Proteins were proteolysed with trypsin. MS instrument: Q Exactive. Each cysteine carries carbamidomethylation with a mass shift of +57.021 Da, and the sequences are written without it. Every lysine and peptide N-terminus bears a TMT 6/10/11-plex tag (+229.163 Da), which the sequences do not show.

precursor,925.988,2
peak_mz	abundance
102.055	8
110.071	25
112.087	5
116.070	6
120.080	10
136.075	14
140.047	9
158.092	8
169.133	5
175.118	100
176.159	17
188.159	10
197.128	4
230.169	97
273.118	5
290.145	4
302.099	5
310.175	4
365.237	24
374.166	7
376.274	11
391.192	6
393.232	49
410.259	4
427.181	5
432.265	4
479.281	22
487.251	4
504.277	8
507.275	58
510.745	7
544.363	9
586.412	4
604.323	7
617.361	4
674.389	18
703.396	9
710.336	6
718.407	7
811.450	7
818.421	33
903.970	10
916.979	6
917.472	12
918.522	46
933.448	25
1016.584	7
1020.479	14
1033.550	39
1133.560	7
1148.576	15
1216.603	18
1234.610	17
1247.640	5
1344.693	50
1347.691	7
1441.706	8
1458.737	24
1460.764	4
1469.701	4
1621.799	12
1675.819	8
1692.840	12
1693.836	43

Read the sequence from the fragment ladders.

Precursor record: m/z 925.988 | charge 2+ | neutral mass 1849.961 Da.

Reading from the C-terminal end, the y series starts at water plus a proton (19.018):
y1 175.118: +156.100 = R
y2 290.145: +115.027 = D
y3 391.192: +101.047 = T
y4 504.277: +113.085 = L/I
y5 617.361: +113.084 = L/I
y6 718.407: +101.046 = T
y8 918.522: +200.115 = a gap that fits L/I + S, or T + V (order open)
y9 1033.550: +115.028 = D
y10 1148.576: +115.026 = D
y11 1247.640: +99.064 = V
y12 1344.693: +97.053 = P
y13 1458.737: +114.044 = N
Going from the last y ion to the whole peptide (MH+): 392.23 = Y with the terminal +229.16

From a start of one proton (1.007), the b ions read from the N-terminal end:
b1 393.232: +392.225 = Y with the terminal +229.16
b2 507.275: +114.043 = N
b3 604.323: +97.048 = P
b4 703.396: +99.073 = V
b5 818.421: +115.025 = D
b6 933.448: +115.027 = D
b7 1020.479: +87.031 = S
b8 1133.560: +113.081 = L/I
b9 1234.610: +101.050 = T
b10 1347.691: +113.081 = L/I

The matched peptide is YNPVDDSLTIITDR, calculated mass 1849.962 Da. The ladders do not distinguish L from I.

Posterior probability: 99%
Peak labels: 175.118 -> y1, 290.145 -> y2, 391.192 -> y3, 504.277 -> y4, 617.361 -> y5, 718.407 -> y6, 918.522 -> y8, 1033.550 -> y9, 1148.576 -> y10, 1247.640 -> y11, 1344.693 -> y12, 1458.737 -> y13, 393.232 -> b1, 507.275 -> b2, 604.323 -> b3, 703.396 -> b4, 818.421 -> b5, 933.448 -> b6, 1020.479 -> b7, 1133.560 -> b8, 1234.610 -> b9, 1347.691 -> b10, 158.092 -> y1-NH3, 273.118 -> y2-NH3, 374.166 -> y3-NH3, 487.251 -> y4-NH3, 1441.706 -> y13-NH3, 1216.603 -> b9-H2O, 365.237 -> a1, 479.281 -> a2, 916.979 -> prec-H2O++, 917.472 -> prec-NH3++, 169.133 -> PV-CO internal, 197.128 -> PV internal, 427.181 -> PVDD internal, 112.087 -> immonium R-NH3, 136.075 -> immonium Y, 230.169 -> cleaved tag